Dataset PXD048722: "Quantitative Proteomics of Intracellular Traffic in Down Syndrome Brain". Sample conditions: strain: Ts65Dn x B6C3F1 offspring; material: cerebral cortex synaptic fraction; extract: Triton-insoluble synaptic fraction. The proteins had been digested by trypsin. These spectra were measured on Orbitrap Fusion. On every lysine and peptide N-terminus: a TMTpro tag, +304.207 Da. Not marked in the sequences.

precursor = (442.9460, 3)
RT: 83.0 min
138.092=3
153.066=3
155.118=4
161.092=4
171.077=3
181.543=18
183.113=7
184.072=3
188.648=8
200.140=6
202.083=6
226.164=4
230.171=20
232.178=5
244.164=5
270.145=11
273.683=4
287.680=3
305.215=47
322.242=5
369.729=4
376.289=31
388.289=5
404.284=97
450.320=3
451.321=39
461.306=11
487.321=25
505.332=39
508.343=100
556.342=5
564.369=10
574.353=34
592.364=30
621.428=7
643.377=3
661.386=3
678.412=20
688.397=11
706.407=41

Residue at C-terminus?
Residue: lysine (K).

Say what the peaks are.
451.32 (y1 +K) | 226.16 (y1++) | 508.34 (y2 +G) | 621.43 (y3 +L) | 404.28 (b1 +V) | 505.33 (b2 +T) | 592.36 (b3 +S) | 706.41 (b4 +N) | 487.32 (b2-H2O) | 574.35 (b3-H2O) | 688.40 (b4-H2O) | 376.29 (a1) | 564.37 (a3) | 678.41 (a4) | 184.07 (int SN-H2O) | 202.08 (int SN) | 305.22 (tag ion)

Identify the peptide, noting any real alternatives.
VTSNLGK, confident, 99%

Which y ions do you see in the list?
y1, y2 and y3.

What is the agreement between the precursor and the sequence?
The calculated value is m/z 442.9461, and the resulting error is -0.2 ppm.